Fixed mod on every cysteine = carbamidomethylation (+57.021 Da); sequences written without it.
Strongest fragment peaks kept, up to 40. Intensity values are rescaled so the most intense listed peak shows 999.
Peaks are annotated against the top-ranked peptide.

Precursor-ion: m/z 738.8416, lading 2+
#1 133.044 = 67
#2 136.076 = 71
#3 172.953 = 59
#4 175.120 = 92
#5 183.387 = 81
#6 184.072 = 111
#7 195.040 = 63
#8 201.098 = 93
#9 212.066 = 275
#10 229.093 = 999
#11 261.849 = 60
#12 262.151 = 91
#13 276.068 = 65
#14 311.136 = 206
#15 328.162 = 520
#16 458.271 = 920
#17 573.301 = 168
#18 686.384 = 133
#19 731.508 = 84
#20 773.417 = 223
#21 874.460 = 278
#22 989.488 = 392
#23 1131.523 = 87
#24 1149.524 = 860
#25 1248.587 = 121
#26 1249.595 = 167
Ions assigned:
175.120,y1 +R
262.151,y2 +S
458.271,y4 +PV
573.301,y5 +D
686.384,y6 +L
773.417,y7 +S
874.460,y8 +T
989.488,y9 +D
1149.524,y10 +C
1248.587,y11 +V
229.093,b2 +NN
328.162,b3 +V
1131.523,y10-H2O
212.066,b2-NH3
311.136,b3-NH3
201.098,a2
133.044,immonium C(cam)
1249.595,y11 isotope
Rank 1: NNVCDTSLDPVSR
Estimated probability: 99%
Alternatives: none found
Elemental formula: C58H97N19O24S
Share of listed intensity explained: 91%
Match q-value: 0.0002
Organism: Aspergillus oryzae

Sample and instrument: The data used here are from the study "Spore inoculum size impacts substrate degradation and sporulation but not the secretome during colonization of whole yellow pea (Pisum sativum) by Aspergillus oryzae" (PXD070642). The study's record names Lathyrus oleraceus and Aspergillus oryzae RIB40. Sample conditions: material: aqueous extract of colonized pea; time: 7 days; medium: whole yellow pea (solid-state fermentation). Enzymatic digestion was performed using trypsin. Tandem mass spectra were obtained on Orbitrap Exploris 480.